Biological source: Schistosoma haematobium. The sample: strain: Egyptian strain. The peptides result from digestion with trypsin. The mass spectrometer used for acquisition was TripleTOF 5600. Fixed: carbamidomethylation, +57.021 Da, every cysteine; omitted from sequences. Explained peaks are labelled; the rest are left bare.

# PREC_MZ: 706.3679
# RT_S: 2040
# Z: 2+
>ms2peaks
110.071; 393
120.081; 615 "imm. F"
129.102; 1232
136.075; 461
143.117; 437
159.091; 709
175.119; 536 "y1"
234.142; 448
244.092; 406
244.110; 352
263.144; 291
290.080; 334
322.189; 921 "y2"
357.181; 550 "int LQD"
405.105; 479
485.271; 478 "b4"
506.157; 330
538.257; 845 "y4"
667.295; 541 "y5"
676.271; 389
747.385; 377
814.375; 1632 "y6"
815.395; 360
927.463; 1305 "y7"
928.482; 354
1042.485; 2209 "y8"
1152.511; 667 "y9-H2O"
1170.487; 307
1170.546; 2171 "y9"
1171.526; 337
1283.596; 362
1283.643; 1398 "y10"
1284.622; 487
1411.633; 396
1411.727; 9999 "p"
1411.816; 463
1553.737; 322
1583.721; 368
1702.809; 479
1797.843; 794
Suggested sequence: KLQDIFESEFR
ID confidence: almost certain
Mods: none | Formula: C64H98N16O20 | Backbone bonds with an ion: 9 of 10 | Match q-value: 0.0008 | Observed mass: 1410.721 Da | Order not fixed by the main ion series: S8-E9